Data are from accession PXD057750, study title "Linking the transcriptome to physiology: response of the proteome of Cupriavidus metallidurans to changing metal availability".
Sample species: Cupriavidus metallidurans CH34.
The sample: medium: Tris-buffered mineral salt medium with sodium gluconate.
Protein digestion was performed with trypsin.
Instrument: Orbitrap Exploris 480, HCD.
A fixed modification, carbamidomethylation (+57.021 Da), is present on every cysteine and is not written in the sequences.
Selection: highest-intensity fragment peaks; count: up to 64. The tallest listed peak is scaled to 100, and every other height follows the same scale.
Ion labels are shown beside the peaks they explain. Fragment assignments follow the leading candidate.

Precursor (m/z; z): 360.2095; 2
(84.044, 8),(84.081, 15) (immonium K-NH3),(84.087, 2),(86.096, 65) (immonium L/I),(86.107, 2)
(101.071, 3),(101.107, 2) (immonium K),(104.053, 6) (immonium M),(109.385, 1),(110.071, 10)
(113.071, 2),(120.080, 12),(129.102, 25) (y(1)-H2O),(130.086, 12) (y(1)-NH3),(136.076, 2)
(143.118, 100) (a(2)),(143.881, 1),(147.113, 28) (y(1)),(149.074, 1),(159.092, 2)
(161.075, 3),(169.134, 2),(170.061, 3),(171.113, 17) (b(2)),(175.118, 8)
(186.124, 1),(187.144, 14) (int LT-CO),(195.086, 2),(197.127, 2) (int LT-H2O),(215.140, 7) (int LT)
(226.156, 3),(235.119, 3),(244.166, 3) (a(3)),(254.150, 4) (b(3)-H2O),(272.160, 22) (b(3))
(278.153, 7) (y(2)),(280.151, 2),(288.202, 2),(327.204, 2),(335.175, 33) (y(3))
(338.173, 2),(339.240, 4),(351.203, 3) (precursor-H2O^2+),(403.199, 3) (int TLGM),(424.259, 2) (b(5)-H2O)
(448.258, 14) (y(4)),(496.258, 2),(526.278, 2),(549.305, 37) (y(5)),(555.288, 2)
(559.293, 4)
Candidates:
1. GLTLGMK [high]
Modifications: none
Monoisotopic mass: 718.4047 Da
Mass error: -0.4 ppm
Intensity explained: 82%
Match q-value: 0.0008
Organism: Cupriavidus metallidurans
Residues the ladder does not order: G1-L2